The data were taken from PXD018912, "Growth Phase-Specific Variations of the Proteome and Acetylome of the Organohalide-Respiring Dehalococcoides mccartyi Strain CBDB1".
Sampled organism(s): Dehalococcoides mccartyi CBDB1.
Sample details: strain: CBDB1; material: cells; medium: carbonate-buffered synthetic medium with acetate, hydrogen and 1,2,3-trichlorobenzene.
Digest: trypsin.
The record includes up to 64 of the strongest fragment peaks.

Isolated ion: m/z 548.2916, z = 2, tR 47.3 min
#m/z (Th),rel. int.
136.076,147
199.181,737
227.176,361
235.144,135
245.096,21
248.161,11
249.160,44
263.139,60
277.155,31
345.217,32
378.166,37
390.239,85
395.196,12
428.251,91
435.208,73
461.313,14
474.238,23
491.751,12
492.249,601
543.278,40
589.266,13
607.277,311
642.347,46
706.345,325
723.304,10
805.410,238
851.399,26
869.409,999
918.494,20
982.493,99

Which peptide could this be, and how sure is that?
#1 LLYVDPM[Oxidation]TK | 99%

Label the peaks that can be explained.
869.409 -> y7; 199.181 -> a2; 492.249 -> y4; 227.176 -> b2; 706.345 -> y6; 607.277 -> y5; 805.410 -> y7-CH4SO; 136.076 -> immonium Y; 235.144 -> YV-CO internal; 982.493 -> y8; 428.251 -> y4-CH4SO; 390.239 -> b3; 435.208 -> y7^2; 263.139 -> YV internal; 642.347 -> y6-CH4SO; 249.160 -> LY-CO internal; 543.278 -> y5-CH4SO; 378.166 -> y3-NH3; 277.155 -> LY internal; 851.399 -> y7-H2O; 474.238 -> y4-H2O; 245.096 -> PM[Oxidation] internal; 918.494 -> y8-CH4SO; 589.266 -> y5-H2O; 491.751 -> y8^2; 395.196 -> y3; 248.161 -> y2

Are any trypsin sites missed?
Zero.